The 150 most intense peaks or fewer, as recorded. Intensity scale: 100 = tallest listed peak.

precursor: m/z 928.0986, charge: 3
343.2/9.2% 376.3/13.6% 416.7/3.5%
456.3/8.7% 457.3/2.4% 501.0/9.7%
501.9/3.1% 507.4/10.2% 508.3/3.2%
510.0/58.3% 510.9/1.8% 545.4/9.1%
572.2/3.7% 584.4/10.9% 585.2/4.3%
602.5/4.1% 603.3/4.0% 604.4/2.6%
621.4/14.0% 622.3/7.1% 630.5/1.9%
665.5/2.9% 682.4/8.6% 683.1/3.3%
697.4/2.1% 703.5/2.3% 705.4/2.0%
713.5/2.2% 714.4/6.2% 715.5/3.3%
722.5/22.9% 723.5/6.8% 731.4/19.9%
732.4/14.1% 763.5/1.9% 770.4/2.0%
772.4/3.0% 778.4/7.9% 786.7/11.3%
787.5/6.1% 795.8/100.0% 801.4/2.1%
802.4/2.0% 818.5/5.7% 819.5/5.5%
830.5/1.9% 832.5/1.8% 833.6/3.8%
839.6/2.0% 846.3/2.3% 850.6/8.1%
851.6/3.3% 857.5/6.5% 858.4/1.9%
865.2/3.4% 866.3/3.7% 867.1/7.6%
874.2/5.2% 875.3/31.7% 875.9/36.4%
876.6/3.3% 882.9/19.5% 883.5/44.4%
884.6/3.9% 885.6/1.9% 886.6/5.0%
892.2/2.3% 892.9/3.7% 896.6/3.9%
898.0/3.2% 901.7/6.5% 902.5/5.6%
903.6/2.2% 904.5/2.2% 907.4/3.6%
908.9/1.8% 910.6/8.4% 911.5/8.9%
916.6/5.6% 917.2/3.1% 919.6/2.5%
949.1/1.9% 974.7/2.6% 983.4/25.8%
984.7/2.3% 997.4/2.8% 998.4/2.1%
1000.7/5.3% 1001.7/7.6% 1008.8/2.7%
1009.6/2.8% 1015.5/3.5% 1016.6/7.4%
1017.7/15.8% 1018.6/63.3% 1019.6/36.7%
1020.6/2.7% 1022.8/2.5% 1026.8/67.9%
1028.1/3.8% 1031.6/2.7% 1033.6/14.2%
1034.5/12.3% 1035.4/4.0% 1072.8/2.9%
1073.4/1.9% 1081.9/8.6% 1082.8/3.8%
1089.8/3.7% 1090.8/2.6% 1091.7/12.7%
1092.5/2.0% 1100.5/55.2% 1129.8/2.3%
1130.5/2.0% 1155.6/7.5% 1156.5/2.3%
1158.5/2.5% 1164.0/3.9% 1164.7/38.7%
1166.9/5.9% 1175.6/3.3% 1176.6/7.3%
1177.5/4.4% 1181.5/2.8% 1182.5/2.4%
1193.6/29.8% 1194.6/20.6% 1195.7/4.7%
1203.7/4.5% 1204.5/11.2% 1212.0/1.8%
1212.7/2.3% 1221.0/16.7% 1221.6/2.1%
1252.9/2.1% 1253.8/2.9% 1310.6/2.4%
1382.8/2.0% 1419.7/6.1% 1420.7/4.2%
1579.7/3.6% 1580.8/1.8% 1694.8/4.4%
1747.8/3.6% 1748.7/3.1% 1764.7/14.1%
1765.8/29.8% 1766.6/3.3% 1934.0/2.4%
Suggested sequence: NEVLQFSTNC[+57.0215]PEC[+57.0215]NAPAQTNMK[+229.1629]
Posterior probability: 0.99
Alternative assignments: none found
Monoisotopic mass: 2781.2723 Da
Explained intensity: 59%
Bonds covered: 17 of 21
Source protein: Zinc finger protein ZPR1 (ZPR1, O75312)
Protein positions: 250-271
Taxon: Homo sapiens
Measured neutral mass: 2781.274 Da
Order taken from the database: N1-V3, P11-E12, P16-A17
Annotation:
| m/z | ion |
|---|---|
| 795.8 | y12++ |
| 1026.8 | y16++ |
| 1018.6 | y7+ |
| 510.0 | y7++ |
| 1100.5 | y17++ |
| 1019.6 | y7+ M+1 |
| 875.3 | y13++ |
| 1193.6 | b10+ |
| 983.4 | y15++ |
| 722.5 | y4+ |
| 1194.6 | b10+ M+1 |
| 731.4 | b6+ |
| 882.9 | b15++ |
| 1221.0 | y19++ |
| 1017.7 | y16-H2O++ |
| 1033.6 | b9+ |
| 1764.7 | b15+ |
| 621.4 | y3+ |
| 376.3 | y1+ |
| 584.4 | b5+ |
| 507.4 | y2+ |
| 343.2 | b3+ |
| 545.4 | y8++ |
| 456.3 | b4+ |
| 1081.9 | b19++ |
| 682.4 | y10++ |
| 850.6 | y5+ |
| 622.3 | y3+ M+1 |
| 723.5 | y4+ M+1 |
| 714.4 | b6-NH3+ |
| 1419.7 | b12+ |
| 818.5 | b7+ |
| 1203.7 | y9+ |
| 1420.7 | b12+ M+1 |
| 1089.8 | y8+ |
| 1579.7 | b13+ |
| 1015.5 | b9-H2O+ |
| 851.6 | y5+ M+1 |
| 1175.6 | b10-H2O+ |
| 715.5 | b6-NH3+ M+1 |
| 508.3 | y2+ M+1 |
| 1090.8 | y8+ M+1 |
| 919.6 | b8+ |
| 457.3 | b4+ M+1 |
| 713.5 | b6-H2O+ |
| 801.4 | b7-NH3+ |
| 705.4 | y4-NH3+ |
| 1580.8 | b13+ M+1 |

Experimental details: In terms of species, the sample is from Homo sapiens. The sample: run type: fraction series; strain: Jurkat; material: cells; health: T-cell acute lymphoblastic leukemia cell line; time: 4 hours; tmt channels: vehicle (DMSO) x3, ALV1 1 µM, ALV2 1 µM; fraction: 15. Cleaved with trypsin. These are CID spectra acquired on Orbitrap Fusion Lumos. Fragment masses are of low resolution, good to about 0.5 m/z.